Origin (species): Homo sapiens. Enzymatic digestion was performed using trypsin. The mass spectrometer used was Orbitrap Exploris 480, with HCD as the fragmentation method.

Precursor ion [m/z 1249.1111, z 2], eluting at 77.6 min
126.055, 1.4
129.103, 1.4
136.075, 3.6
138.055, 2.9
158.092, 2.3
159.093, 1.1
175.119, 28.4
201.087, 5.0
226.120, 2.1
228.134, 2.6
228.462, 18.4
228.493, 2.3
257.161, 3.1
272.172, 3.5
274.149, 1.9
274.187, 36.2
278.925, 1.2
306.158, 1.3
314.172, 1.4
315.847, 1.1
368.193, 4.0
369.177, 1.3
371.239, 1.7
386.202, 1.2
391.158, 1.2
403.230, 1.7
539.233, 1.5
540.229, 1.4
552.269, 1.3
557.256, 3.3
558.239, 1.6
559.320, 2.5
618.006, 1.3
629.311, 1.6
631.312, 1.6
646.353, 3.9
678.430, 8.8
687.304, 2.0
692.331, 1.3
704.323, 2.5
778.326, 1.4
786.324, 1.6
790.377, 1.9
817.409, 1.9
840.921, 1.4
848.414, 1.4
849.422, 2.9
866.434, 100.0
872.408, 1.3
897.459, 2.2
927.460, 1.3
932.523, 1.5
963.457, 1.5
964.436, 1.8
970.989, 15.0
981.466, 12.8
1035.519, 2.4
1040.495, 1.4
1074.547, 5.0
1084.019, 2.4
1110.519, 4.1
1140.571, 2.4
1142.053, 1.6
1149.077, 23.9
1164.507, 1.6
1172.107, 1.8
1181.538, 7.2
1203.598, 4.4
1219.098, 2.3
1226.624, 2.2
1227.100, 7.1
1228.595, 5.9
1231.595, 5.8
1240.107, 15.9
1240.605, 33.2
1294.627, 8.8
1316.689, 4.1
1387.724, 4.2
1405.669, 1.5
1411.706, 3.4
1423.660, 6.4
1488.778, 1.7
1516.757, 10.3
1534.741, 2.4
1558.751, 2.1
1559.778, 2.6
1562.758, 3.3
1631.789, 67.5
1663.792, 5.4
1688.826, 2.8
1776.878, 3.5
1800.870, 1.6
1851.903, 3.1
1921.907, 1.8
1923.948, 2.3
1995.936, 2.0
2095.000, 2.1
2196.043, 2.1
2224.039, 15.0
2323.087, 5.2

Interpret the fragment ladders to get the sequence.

Precursor m/z = 1249.1111, charge = 2+, neutral mass = 2496.208 Da.

y series | from C-terminus | start H2O + H+ (19.018):
y1 175.119: +156.101 = R
y2 274.187: +99.068 = V
y3 403.230: +129.043 = E
y ion 559.320: +156.090 = a gap that fits R, or G + V (order open)
y ion 646.353: +87.033 = S
y ion 866.434: +220.081 = a gap that fits G + Y (order open)
y ion 981.466: +115.032 = D
y ion 1110.519: +129.053 = E
y ion 1181.538: +71.019 = A
y ion 1294.627: +113.089 = L/I
y ion 1423.660: +129.033 = E
Gap between the last y ion and the whole peptide (MH+): 1073.55 = a gap of unknown composition

b ladder from the N-terminus, baseline proton = 1.007:
b2 201.087: +200.080 = a gap that fits A + E, or C + P (order open)
b3 314.172: +113.085 = L/I
b5 557.256: +243.084 = a gap that fits D + Q, or E + N, or G + W (order open)
b6 704.323: +147.067 = F
b7 817.409: +113.086 = L/I
b9 1074.547: +257.138 = a gap that fits E + K, or R + T (order open)
b10 1203.598: +129.051 = E
b11 1316.689: +113.091 = L/I
b12 1387.724: +71.035 = A
b13 1516.757: +129.033 = E
b14 1631.789: +115.032 = D
b15 1688.826: +57.037 = G
b16 1851.903: +163.077 = Y

These steps get as far as <gap 200.080>L<gap 243.084>FL<gap 257.138>ELAEDGYS<gap 156.090>EVR, leaving the gaps open. Each L may be isoleucine.

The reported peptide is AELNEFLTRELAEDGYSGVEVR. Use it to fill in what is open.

200.080 Da is AE, whose residues add up to 200.080.
243.084 Da is NE, whose residues add up to 243.086.
257.138 Da is TR, whose residues add up to 257.149.
156.090 Da is GV, whose residues add up to 156.090.
Calculated mass 2496.213 Da; observed 2496.208 Da.

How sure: firm, 99%
What each peak is:
imm. Y	136.08
y1-NH3	158.09
y1	175.12
b2	201.09
int LN	228.13
y2-NH3	257.16
y2	274.19
b3	314.17
int LTR	371.24
y3-NH3	386.20
y3	403.23
b5-NH3	540.23
b5	557.26
y5	559.32
y6	646.35
b6-NH3	687.30
b6	704.32
y14 2+	790.38
b7	817.41
y15 2+	840.92
y8-H2O	848.41
y8-NH3	849.42
y8	866.43
y16 2+	897.46
y9-H2O	963.46
y9-NH3	964.44
y17 2+	970.99
y9	981.47
y18 2+	1035.52
b9	1074.55
y19-NH3 2+	1084.02
y10	1110.52
y20-NH3 2+	1140.57
y20 2+	1149.08
y11-NH3	1164.51
y11	1181.54
b10	1203.60
p-H2O 2+	1240.11
p-NH3 2+	1240.61
y12	1294.63
b11	1316.69
b12	1387.72
y13-H2O	1405.67
y13	1423.66
a13	1488.78
b13	1516.76
y14-NH3	1562.76
b14	1631.79
y15-NH3	1663.79
b15	1688.83
y16-NH3	1776.88
b16	1851.90
b17-NH3	1921.91
y17-NH3	1923.95
b18	1995.94
b19	2095.00
a20	2196.04
b20	2224.04
b21	2323.09